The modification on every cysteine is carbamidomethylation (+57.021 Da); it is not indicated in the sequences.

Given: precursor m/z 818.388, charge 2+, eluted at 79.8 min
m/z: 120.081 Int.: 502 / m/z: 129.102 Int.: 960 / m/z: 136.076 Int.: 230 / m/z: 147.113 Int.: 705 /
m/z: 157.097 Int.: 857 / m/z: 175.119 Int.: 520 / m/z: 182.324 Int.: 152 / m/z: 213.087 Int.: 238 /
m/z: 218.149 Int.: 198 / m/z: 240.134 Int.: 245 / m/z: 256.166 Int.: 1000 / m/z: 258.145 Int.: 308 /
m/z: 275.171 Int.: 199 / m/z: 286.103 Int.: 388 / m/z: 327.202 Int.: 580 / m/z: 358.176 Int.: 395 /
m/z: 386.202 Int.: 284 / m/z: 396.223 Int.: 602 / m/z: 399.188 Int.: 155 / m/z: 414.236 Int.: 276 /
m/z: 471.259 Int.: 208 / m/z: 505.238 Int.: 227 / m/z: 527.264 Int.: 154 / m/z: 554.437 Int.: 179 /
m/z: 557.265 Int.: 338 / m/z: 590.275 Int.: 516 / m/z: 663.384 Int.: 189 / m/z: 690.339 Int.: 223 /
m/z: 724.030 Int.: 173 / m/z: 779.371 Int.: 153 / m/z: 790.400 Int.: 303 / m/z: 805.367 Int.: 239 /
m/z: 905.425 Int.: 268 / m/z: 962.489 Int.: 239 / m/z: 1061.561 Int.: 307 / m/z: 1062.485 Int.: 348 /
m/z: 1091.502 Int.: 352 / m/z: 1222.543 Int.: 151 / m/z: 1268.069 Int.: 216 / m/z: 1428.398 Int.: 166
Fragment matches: 129.102 a1, 147.113 y1, 157.097 b1, 256.166 b2, 258.145 y2-NH3, 275.171 y2, 327.202 b3, 386.202 y3-H2O, 396.223 b4-H2O, 414.236 b4, 527.264 b5-H2O, 590.275 y5, 790.400 y7, 905.425 y8, 1091.502 y9, 1222.543 y10
Match: [+43.0058]-IVASMWDSLGEEQK
Match confidence: 0.99
Matched intensity: 55% | Cleavages seen: 10 of 13 | Precursor neutral mass: 1634.761 Da | Order not shown by the fragments: S8-L9, G10-E12

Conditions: Sample: Homo sapiens. Conditions of this sample: clinical group: histologically normal; time: adult; material: CD4+ T cells; extract: basic reversed-phase peptide fractionation; method: basic reversed-phase fractionation, LTQ Orbitrap Elite; fraction: 20. The sample was digested using trypsin. The spectra were recorded with HCD fragmentation.